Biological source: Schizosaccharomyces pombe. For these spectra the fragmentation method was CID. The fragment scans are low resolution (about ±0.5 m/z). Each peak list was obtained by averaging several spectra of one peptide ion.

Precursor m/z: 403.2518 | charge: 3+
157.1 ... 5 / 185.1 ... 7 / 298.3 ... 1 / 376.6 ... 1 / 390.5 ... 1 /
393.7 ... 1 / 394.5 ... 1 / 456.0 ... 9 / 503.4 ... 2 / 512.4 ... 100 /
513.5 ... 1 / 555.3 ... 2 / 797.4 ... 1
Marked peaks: 512.4: y9²⁺, 456.0: y8²⁺, 185.1: b2, 157.1: a2, 555.3: y5, 797.4: y7
Top hit: AILLLETVHAK [90%]
Calculated monoisotopic mass: 1206.7336 Da; Share of listed intensity explained: 94%; Backbone bonds with an ion: 4 of 10; Taxon: Schizosaccharomyces pombe; Order not fixed by the main ion series: A1-I2, L5-E6, T7-K11